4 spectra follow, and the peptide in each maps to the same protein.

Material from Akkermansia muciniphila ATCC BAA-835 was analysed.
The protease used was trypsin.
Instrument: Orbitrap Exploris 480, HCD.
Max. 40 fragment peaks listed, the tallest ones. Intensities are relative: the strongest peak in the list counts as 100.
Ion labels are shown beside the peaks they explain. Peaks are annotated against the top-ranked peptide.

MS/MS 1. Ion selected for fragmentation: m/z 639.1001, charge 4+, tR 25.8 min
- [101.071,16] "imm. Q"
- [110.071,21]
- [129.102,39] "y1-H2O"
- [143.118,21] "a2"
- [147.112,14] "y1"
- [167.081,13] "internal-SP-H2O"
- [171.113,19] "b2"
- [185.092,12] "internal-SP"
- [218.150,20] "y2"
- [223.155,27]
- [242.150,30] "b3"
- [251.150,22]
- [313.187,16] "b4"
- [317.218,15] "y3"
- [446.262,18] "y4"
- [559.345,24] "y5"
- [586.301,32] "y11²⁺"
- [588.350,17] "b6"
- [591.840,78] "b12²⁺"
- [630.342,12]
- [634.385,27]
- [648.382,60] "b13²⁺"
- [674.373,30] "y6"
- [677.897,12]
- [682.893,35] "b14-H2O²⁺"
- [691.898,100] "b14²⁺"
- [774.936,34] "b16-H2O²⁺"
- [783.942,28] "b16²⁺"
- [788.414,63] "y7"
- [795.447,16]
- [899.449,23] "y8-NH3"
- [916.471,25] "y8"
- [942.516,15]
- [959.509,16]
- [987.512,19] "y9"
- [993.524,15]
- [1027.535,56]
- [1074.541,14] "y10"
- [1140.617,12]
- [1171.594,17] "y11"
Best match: GLAAKFPVRGANLSPSAQNDLEVAK - very high

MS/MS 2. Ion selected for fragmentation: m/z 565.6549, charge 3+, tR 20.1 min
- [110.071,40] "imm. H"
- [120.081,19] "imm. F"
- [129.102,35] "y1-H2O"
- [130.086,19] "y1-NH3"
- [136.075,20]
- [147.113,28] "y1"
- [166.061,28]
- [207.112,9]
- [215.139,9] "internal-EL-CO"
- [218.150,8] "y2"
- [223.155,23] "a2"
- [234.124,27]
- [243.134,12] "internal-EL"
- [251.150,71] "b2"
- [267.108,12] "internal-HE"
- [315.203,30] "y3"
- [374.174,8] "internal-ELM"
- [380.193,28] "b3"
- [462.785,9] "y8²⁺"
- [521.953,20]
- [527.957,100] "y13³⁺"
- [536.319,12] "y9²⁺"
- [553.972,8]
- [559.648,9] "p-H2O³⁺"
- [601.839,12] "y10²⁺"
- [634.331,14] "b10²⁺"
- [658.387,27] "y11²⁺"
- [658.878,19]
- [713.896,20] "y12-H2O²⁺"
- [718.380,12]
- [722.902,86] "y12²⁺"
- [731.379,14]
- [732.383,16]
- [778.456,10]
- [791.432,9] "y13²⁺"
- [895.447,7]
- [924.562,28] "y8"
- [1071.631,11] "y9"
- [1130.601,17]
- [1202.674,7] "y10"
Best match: LHELMFPDRKLPAK - very high

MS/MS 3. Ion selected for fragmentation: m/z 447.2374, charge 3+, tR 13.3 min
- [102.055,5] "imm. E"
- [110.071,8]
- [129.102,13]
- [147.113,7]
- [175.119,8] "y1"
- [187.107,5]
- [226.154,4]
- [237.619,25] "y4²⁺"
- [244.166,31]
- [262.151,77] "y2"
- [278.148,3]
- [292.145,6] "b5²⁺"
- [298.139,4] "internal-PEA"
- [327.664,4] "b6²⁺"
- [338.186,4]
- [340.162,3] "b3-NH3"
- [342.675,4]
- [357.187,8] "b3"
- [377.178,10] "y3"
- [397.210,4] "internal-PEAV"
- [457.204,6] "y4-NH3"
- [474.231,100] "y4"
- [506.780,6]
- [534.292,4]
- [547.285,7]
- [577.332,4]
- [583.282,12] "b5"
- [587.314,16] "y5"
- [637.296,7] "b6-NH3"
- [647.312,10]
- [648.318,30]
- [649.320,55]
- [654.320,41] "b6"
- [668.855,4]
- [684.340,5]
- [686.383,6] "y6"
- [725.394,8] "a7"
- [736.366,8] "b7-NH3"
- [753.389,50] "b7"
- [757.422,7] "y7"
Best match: KNNPEAVIPDSR - very high

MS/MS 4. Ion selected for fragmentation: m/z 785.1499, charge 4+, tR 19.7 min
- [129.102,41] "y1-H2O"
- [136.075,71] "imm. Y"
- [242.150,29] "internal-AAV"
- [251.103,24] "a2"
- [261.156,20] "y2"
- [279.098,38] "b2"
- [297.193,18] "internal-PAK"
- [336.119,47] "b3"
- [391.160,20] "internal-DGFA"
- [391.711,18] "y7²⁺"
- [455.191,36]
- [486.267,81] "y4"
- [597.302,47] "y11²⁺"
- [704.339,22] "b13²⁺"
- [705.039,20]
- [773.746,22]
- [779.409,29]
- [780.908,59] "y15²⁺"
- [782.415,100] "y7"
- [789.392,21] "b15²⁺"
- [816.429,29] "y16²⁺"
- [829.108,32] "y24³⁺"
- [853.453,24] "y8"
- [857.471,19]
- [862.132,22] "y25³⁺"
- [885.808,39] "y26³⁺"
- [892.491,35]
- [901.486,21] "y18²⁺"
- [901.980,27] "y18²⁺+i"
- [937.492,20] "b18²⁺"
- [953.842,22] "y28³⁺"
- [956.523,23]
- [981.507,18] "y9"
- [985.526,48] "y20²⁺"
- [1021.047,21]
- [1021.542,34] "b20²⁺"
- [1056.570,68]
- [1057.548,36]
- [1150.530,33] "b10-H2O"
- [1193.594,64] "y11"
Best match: YDGFAVSYKHPAAVAPAKAPDQAPAQPQNK - very high

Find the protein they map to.
Tetratricopeptide repeat protein (Amuc_0543, B2UP11).

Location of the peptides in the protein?
GLAAKFPVRGANLSPSAQNDLEVAK (139-163), KNNPEAVIPDSR (268-279), LHELMFPDRKLPAK (296-309), YDGFAVSYKHPAAVAPAKAPDQAPAQPQNK (310-339).

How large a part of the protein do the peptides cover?
81 of 340 residues (24%).